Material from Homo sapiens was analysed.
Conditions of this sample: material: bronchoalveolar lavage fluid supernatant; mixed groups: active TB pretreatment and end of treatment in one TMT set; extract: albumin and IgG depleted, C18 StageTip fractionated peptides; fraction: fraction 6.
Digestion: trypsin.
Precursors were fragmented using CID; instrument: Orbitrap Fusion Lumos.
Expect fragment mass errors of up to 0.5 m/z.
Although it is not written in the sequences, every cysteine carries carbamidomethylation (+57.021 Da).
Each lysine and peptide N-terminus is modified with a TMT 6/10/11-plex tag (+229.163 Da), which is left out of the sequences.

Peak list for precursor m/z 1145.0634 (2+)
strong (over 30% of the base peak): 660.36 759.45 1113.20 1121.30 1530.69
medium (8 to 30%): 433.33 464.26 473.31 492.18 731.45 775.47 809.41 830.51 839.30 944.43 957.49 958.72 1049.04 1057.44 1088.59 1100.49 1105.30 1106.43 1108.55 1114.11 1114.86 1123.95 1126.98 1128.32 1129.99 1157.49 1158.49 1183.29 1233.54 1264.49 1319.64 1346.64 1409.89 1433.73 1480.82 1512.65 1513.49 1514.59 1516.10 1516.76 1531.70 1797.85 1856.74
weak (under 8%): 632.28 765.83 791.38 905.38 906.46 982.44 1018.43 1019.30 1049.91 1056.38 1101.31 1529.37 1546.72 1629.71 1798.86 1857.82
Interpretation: DFPAVPYSGW(+15.99)DFNDGK, probability 75%
Neutral mass: 2288.112 Da
Fragment assignments:
| m/z | ion |
|---|---|
| 433.33 | y2 |
| 809.41 | y5 |
| 1433.73 | y10 |
| 1530.69 | y11 |
| 765.83 | y11²⁺ |
| 1629.71 | y12 |
| 1797.85 | y14 |
| 492.18 | b2 |
| 660.36 | b4 |
| 759.45 | b5 |
| 1106.43 | b8 |
| 1480.82 | b11 |
| 1856.74 | b14 |
| 791.38 | y5-H2O |
| 906.46 | y6-H2O |
| 1108.55 | y7-H2O |
| 1512.65 | y11-H2O |
| 1088.59 | b8-H2O |
| 464.26 | a2 |
| 632.28 | a4 |
| 731.45 | a5 |
| 1513.49 | y11-H2O isotope |
| 1531.70 | y11 isotope |
| 1798.86 | y14 isotope |
| 1857.82 | b14 isotope |